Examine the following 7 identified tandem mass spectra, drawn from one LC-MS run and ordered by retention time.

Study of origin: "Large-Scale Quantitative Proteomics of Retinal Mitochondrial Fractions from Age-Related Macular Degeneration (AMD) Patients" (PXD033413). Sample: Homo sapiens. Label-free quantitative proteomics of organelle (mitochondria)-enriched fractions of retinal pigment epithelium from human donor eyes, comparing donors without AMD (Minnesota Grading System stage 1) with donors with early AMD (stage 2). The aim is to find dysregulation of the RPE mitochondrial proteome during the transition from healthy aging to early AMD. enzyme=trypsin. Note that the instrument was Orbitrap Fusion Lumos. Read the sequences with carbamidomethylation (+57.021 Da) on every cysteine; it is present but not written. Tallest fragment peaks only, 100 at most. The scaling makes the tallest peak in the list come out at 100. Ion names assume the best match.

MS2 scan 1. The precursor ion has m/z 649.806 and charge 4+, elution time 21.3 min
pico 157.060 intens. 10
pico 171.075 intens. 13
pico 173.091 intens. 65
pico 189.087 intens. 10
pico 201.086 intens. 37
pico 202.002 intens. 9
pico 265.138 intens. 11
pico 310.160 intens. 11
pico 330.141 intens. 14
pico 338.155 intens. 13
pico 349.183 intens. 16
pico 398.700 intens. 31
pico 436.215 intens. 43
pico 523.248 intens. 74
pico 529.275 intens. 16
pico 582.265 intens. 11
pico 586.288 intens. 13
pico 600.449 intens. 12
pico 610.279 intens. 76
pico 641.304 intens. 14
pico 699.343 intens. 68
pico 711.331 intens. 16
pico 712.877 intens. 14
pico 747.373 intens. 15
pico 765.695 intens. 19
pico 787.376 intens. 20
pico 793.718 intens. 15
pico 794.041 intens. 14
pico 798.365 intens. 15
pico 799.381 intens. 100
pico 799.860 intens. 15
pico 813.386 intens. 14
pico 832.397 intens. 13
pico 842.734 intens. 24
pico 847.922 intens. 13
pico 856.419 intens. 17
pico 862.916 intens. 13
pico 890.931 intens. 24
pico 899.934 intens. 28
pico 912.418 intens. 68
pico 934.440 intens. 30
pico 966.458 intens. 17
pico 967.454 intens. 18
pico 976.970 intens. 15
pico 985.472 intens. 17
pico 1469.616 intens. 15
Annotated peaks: y3 +SSR at 349.183, y4 +S at 436.215, y5 +S at 523.248, y6 +S at 610.279, y7 +T at 711.331, y8 +S at 798.365, y15 at 1469.616, y16^2 +R at 813.386, y18^2 +PT at 912.418, y23^3 at 765.695, y24^3 +T at 799.381, b2 +AE at 201.086, b17^2 at 856.419, b18^2 +S at 899.934, y19-H2O^2 at 967.454, b18-H2O^2 at 890.931, b19-H2O^2 at 934.440, b20-NH3^2 at 985.472, a2 at 173.091, int. ST-H2O at 171.075, int. ST at 189.087
Leading candidate: AETGNTAKPTRPPSESSSSTSSSSSR, probability 90%
Formula: C101H170N34O46
Monoisotopic mass: 2595.2008 Da
Taxon: Homo sapiens
Stretches of unproven order: A1-E2, G4-K8, P9-T10, P12-S17, S24-R26

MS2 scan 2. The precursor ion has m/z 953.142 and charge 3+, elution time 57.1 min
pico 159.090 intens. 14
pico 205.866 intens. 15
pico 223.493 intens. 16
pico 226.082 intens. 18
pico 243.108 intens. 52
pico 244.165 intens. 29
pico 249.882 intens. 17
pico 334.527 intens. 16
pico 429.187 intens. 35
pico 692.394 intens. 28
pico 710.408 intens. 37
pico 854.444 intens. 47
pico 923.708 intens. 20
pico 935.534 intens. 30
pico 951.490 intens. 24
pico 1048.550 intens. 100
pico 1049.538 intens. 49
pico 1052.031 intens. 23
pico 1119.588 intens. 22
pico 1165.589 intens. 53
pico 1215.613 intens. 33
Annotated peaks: y2 +PK at 244.165, y8 at 854.444, y9 +P at 951.490, y10 +P at 1048.550, y11 +A at 1119.588, y19^2 at 1052.031, y21^2 +NL at 1165.589, b2 +NQ at 243.108, b3 +W at 429.187, b2-NH3 at 226.082, Imm-W at 159.090
Leading candidate: NQWVNLNEPEEEKKAPPPPPTSMPK, probability 90%
Formula: C127H197N33O40S
Monoisotopic mass: 2856.4116 Da
Taxon: Homo sapiens
Stretches of unproven order: N1-Q2, N5-L6, N7-K14, P18-M23, P24-K25

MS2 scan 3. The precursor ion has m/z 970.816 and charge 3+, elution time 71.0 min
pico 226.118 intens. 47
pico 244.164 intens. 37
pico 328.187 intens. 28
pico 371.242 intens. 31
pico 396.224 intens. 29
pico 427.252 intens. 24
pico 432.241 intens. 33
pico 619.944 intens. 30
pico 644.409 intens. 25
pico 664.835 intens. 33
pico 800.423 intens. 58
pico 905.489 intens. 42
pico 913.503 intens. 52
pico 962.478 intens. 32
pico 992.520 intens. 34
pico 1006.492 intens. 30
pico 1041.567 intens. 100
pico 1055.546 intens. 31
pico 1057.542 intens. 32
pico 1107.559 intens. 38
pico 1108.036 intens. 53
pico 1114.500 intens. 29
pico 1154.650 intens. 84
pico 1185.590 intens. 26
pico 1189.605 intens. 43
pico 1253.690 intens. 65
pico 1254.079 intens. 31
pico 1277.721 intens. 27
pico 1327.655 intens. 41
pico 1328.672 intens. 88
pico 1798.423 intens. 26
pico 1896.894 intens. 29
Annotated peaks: y3 +PVR at 371.242, y7 at 800.423, y8 +L at 913.503, y9 +Q at 1041.567, y10 +I at 1154.650, y16^2 at 905.489, y18^2 +SS at 992.520, y20^2 +TE at 1107.559
Leading candidate: EFKEYTESSPSEDKVIQLDTNVPVR, probability 90%
Formula: C127H200N32O46
Monoisotopic mass: 2909.4294 Da
Taxon: Homo sapiens
Stretches of unproven order: E1-Y5, T6-E7, P10-V15, D19-V22, P23-R25

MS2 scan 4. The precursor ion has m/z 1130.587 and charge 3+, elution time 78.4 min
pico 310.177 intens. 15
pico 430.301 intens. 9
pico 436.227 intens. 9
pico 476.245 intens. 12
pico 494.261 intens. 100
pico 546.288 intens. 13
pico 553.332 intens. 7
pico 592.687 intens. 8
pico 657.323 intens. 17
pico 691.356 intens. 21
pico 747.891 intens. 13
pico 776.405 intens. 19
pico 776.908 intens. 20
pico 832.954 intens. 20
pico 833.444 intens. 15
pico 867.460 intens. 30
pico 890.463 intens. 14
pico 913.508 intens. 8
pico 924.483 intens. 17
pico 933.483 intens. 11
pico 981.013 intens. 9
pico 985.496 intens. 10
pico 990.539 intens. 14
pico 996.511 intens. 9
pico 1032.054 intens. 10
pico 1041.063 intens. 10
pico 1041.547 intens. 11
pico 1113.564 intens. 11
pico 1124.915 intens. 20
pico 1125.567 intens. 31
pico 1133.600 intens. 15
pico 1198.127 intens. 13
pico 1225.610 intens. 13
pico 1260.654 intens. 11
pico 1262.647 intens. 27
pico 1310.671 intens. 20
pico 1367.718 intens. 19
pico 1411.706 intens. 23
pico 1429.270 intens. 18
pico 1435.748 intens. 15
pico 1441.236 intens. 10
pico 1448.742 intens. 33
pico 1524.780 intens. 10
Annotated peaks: y2 +YK at 310.177, y4 +PS at 494.261, y5 +Y at 657.323, y7 +PL at 867.460, y8 +E at 996.511, y9 +E at 1125.567, y11 +GK at 1310.671, y12 +T at 1411.706, y13 +I at 1524.780, b10 at 1225.610, b12^2 +GV at 691.356, b13^2 +L at 747.891, b14^2 +G at 776.405, b15^2 +I at 832.954, b17^2 +NS at 933.483, b26^2 at 1448.742, y4-H2O at 476.245, b17-H2O^2 at 924.483, b18-H2O^2 at 981.013, b19-NH3^2 at 1032.054, precursor-NH3^3 at 1124.915, b14^2 13C at 776.908
Leading candidate: KFEEPRPGFHGVLGINSITGKEEPLYPSYK, probability 90%
Formula: C157H237N39O45
Monoisotopic mass: 3388.7456 Da
Taxon: Homo sapiens
Stretches of unproven order: K1-H10, G11-V12, N16-S17, G20-K21, P24-L25, P27-S28, Y29-K30

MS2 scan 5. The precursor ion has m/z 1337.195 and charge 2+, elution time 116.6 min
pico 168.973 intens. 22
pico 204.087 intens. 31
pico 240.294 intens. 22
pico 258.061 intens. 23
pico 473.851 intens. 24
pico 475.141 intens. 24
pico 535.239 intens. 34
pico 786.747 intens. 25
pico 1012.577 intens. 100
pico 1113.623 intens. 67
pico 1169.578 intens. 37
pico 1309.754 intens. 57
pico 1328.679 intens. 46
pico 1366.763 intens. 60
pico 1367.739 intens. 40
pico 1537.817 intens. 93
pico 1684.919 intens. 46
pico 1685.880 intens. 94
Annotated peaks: y8 at 1012.577, y9 +T at 1113.623, y11 +PV at 1309.754, y12 +G at 1366.763, y14 +GN at 1537.817, y15 +F at 1684.919, b4 at 535.239, precursor-NH3^2 at 1328.679
Leading candidate: LYEEINQVFGNGPVTPEKIEQLR, probability 90%
Formula: C120H189N31O38
Monoisotopic mass: 2672.3810 Da
Taxon: Homo sapiens
Stretches of unproven order: L1-E4, I5-V8, G10-N11, P13-V14, P16-R23

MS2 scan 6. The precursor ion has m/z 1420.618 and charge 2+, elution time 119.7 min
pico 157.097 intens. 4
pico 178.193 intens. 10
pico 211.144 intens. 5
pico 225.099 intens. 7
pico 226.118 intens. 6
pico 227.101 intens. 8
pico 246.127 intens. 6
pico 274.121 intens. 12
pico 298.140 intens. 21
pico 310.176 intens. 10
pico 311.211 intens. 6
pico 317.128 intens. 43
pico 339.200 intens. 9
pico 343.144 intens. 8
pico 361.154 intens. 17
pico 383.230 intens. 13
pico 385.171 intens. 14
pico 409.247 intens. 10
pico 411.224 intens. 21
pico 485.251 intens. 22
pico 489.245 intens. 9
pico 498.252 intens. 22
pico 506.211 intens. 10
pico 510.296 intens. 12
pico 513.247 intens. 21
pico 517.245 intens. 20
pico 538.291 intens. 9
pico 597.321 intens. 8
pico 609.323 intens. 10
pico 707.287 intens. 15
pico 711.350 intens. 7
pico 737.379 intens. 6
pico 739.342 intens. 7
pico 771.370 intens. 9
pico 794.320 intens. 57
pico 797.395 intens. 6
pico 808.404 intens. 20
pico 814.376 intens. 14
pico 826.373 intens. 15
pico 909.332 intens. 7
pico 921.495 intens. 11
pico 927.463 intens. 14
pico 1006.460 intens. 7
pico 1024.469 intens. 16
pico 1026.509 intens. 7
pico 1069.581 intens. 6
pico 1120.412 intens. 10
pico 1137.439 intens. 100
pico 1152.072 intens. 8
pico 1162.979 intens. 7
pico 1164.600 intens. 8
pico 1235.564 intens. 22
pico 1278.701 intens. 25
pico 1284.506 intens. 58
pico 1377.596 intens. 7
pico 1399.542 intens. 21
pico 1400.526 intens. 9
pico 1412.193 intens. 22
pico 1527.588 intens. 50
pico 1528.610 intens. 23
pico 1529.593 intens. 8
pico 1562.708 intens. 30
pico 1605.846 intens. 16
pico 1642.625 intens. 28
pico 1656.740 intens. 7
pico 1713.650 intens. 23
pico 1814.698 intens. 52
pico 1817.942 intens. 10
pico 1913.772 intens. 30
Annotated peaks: y4 at 506.211, y6 +SN at 707.287, y7 +S at 794.320, y8 +D at 909.332, y10 +PM at 1137.439, y11 +F at 1284.506, y12 +D at 1399.542, y14 +GA at 1527.588, y15 +D at 1642.625, y16 +A at 1713.650, y17 +T at 1814.698, y18 +V at 1913.772, b2 +GV at 157.097, b3 +C at 317.128, b5 +IS at 517.245, b8 +PEA at 814.376, b9 +I at 927.463, b10 +V at 1026.509, y10-NH3 at 1120.412, a5 at 489.245, int. PE at 227.101, int. CI-CO at 246.127, int. CI at 274.121, int. PEA at 298.140, int. CIS-H2O at 343.144, int. CIS at 361.154, int. SPEA at 385.171, int. PEAI at 411.224
Leading candidate: GVCISPEAIVTADGADFPMDSSNGNCR, probability 99%
Formula: C115H182N34O44S3
Monoisotopic mass: 2839.2211 Da
Taxon: Homo sapiens
Stretches of unproven order: G1-V2, I4-S5, P6-A8, G14-A15, P18-M19, S22-N23, G24-R27

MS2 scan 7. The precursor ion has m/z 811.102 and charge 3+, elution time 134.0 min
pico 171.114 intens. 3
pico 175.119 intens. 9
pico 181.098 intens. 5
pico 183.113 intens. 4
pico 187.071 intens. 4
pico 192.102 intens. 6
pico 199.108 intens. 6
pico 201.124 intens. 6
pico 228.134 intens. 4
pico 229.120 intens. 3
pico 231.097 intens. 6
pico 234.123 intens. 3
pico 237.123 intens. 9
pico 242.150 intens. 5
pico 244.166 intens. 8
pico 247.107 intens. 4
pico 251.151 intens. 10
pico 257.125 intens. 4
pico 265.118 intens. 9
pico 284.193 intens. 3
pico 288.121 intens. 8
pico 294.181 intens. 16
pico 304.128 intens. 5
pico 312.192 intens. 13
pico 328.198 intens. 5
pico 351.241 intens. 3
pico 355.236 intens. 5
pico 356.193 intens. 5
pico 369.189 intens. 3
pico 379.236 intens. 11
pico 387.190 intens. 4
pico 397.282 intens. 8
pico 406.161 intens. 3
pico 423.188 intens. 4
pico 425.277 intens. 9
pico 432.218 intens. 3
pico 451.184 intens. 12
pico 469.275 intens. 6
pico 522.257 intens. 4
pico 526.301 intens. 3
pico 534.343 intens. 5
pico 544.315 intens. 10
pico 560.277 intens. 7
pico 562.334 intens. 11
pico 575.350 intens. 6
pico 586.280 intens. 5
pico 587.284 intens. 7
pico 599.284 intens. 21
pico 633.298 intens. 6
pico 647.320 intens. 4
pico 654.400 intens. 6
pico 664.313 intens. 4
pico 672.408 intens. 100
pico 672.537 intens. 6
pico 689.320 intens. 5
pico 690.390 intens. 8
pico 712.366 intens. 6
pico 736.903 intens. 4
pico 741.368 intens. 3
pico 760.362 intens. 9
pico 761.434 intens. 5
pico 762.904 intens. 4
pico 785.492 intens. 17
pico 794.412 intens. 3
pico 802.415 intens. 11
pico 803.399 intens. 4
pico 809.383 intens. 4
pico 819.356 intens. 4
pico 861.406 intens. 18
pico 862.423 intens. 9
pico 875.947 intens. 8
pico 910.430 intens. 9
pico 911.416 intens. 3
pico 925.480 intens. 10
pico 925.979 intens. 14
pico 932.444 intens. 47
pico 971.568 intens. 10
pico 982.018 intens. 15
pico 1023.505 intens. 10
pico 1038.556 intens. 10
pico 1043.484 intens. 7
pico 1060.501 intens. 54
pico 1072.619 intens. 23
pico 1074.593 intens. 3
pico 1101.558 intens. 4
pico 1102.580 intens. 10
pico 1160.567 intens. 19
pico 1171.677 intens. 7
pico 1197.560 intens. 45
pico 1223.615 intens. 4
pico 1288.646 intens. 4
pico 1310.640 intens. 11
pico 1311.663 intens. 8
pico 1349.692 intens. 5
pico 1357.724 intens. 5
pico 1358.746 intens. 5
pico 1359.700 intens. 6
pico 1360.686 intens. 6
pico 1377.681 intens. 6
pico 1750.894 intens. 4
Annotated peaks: y1 +R at 175.119, y6 at 809.383, y7 +T at 910.430, y8 +L at 1023.505, y9 +H at 1160.567, y10 +K at 1288.646, y11 +A at 1359.700, y12^2 +I at 736.903, y13^2 +D at 794.412, y14 +Y at 1750.894, y14^2 at 875.947, y15^2 +V at 925.480, y16^2 +L at 982.018, y17^2 +L at 1038.556, y19^2 +GA at 1102.580, b3 +GAV at 228.134, b5 +GA at 356.193, b6 +L at 469.275, b11 at 1072.619, b15^2 at 761.434, a5 at 328.198, y15^2 13C at 925.979
Leading candidate: GAVGALLVYDIAKHLTYENVER, probability 99%
Formula: C110H175N29O33
Monoisotopic mass: 2430.2907 Da
Stretches of unproven order: G1-V3, G4-A5, Y17-E21
Probable second peptide in the scan: YTGEVTWIPPAIFK [z=2] - b2 at 265.118, y2 at 294.181, b4 at 451.184, y6 at 672.408, y7 at 785.492, y8 at 971.568